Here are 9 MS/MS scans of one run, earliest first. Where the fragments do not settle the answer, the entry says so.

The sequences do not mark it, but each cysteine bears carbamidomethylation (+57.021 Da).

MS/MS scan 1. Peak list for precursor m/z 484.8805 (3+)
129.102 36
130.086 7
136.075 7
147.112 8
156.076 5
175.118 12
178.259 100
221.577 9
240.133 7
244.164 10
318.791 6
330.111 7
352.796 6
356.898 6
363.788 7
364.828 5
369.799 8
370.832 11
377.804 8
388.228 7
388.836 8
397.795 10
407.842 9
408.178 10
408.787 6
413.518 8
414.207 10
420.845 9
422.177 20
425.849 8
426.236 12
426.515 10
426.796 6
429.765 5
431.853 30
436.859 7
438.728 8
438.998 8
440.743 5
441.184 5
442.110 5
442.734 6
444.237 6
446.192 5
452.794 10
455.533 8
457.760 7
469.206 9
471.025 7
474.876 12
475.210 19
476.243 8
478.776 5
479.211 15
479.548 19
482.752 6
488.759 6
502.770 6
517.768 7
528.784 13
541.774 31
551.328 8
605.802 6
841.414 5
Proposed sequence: not identified

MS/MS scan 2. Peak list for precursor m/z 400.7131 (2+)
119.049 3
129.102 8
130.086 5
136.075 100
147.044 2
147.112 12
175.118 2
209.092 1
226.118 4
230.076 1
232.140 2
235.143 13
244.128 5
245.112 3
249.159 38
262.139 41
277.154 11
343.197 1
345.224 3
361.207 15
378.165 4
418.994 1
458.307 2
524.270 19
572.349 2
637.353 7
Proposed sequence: no reliable match

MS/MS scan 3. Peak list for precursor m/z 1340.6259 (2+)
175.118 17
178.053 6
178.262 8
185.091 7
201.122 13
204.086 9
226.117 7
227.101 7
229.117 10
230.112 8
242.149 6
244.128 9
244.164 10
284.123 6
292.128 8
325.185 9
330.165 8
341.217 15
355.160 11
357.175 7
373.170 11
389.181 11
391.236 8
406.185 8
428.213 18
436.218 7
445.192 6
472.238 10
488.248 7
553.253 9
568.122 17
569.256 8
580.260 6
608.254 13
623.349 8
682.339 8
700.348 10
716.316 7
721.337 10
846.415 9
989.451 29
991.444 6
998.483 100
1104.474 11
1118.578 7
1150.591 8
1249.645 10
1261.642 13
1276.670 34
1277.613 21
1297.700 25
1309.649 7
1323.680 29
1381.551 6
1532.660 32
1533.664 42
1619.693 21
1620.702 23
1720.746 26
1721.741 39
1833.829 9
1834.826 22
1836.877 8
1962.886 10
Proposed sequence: none found

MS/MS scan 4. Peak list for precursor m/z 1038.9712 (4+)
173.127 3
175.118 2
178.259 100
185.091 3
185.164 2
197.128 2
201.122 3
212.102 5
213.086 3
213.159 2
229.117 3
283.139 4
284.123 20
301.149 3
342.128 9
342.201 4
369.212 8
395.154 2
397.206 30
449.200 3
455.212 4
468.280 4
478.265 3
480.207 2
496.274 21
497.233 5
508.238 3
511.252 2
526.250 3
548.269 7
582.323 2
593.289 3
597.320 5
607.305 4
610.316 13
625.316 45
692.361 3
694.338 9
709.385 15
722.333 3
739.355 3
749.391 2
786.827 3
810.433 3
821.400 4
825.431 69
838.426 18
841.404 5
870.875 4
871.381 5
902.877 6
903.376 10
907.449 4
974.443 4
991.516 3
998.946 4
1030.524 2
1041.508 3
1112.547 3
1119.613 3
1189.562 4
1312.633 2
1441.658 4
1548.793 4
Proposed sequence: none found

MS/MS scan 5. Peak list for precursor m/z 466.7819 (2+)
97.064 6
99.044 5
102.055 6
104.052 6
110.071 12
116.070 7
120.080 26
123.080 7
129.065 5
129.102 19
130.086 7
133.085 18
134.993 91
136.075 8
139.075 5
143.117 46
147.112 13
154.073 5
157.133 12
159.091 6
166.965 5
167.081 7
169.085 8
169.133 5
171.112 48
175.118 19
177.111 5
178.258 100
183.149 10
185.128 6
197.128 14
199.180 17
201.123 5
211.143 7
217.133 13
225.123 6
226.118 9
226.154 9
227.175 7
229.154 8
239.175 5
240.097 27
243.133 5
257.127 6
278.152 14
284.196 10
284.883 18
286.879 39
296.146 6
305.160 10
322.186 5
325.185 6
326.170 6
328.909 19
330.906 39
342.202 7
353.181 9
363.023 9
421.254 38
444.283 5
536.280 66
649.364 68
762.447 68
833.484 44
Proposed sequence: VALLDVFR, almost certain
Cleavages seen: 7 of 7; Source protein: DNA replication licensing factor MCM3 (MCM3, P25205); Protein positions: 749-756
Matched peaks:
97.064 6 unassigned
99.044 5 unassigned
102.055 6 unassigned
104.052 6 unassigned
110.071 12 unassigned
116.070 7 unassigned
120.080 26 imm. F
123.080 7 unassigned
129.065 5 unassigned
129.102 19 unassigned
130.086 7 unassigned
133.085 18 unassigned
134.993 91 unassigned
136.075 8 unassigned
139.075 5 unassigned
143.117 46 a2
147.112 13 unassigned
154.073 5 unassigned
157.133 12 unassigned
159.091 6 unassigned
166.965 5 unassigned
167.081 7 unassigned
169.085 8 unassigned
169.133 5 unassigned
171.112 48 b2
175.118 19 y1
177.111 5 unassigned
178.258 100 unassigned
183.149 10 unassigned
185.128 6 unassigned
197.128 14 unassigned
199.180 17 unassigned
201.123 5 unassigned
211.143 7 unassigned
217.133 13 unassigned
225.123 6 unassigned
226.118 9 unassigned
226.154 9 unassigned
227.175 7 unassigned
229.154 8 unassigned
239.175 5 unassigned
240.097 27 unassigned
243.133 5 unassigned
257.127 6 unassigned
278.152 14 unassigned
284.196 10 b3
284.883 18 unassigned
286.879 39 unassigned
296.146 6 unassigned
305.160 10 y2-NH3
322.186 5 y2
325.185 6 y5++
326.170 6 unassigned
328.909 19 unassigned
330.906 39 unassigned
342.202 7 int. LLD
353.181 9 unassigned
363.023 9 unassigned
421.254 38 y3
444.283 5 unassigned
536.280 66 y4
649.364 68 y5
762.447 68 y6
833.484 44 y7

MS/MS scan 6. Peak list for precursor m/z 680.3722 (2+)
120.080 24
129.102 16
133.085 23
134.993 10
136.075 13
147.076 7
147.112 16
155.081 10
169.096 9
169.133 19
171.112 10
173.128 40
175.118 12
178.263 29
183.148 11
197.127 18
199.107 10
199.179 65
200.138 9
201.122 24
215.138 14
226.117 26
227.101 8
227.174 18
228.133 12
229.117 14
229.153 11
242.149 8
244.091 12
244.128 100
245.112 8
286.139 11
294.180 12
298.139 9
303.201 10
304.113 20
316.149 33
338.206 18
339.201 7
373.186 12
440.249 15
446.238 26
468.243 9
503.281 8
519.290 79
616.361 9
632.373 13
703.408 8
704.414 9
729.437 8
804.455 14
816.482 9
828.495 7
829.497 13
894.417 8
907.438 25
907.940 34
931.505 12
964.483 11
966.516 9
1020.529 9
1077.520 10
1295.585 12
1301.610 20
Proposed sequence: no reliable match

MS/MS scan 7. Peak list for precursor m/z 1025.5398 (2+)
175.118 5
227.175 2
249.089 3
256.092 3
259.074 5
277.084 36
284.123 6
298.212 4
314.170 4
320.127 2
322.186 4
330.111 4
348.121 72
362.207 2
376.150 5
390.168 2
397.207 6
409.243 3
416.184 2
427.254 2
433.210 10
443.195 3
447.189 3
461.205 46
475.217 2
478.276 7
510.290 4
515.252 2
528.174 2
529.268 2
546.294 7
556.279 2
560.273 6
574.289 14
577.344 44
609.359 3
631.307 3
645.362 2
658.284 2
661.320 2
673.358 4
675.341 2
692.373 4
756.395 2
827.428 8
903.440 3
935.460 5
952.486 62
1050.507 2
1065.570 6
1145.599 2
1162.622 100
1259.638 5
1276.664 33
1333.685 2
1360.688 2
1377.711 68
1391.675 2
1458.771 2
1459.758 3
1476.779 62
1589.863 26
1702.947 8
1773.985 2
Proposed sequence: unknown

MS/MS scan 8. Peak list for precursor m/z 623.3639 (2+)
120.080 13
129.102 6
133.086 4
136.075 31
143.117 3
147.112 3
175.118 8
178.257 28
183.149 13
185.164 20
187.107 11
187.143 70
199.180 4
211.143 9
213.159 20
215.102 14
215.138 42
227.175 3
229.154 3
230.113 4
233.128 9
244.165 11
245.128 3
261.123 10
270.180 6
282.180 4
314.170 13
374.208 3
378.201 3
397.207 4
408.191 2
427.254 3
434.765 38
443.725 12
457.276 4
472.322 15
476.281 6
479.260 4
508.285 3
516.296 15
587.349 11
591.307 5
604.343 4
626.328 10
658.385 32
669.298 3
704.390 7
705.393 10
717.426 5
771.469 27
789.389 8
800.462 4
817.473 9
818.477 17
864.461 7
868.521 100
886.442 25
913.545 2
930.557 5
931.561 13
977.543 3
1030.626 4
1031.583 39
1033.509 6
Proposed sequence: no confident match
Part of the spectrum fits: VLFPYFGGFAK, charge 2, m/z 623.34; its peaks: 147.112 y1; 213.159 b2; 479.260 y5; 626.328 y6; 789.389 y7; 886.442 y8; 1033.509 y9

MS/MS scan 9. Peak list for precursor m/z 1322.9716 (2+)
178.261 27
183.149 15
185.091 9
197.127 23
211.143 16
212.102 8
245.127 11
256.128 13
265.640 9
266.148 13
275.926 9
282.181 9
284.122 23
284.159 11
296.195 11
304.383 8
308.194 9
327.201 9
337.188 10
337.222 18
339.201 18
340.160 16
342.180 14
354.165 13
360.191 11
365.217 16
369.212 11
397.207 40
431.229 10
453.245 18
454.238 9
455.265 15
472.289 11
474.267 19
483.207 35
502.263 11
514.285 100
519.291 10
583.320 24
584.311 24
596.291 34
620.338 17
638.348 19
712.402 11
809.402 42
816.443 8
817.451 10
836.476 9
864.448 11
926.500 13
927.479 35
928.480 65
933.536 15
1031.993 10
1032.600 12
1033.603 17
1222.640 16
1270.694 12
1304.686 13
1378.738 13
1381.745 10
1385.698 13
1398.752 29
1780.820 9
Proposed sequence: unidentified

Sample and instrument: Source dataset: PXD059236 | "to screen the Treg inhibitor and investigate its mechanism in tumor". In terms of species, the sample is from Homo sapiens. 293T-RUNX1-Clu-Myc cells pretreated with MG132 (5 µM, 1 h), then Lac for 6 h; anti-RUNX1 or IgG immunoprecipitation, SDS-PAGE with silver staining, gel strips cut into 2 mm slices, in-gel digestion; Orbitrap Fusion Lumos LC-MS/MS. The sample: strain: HEK293T expressing RUNX1-Clu-Myc; genotype: overexpression of RUNX1-Clu-Myc; treatment: MG132 then Lanatoside C; dose: MG132 5 µM; time: MG132 1 h, then Lanatoside C 6 h. Digestion of the proteins employed trypsin. Instrument: Orbitrap Fusion Lumos; fragmentation: HCD.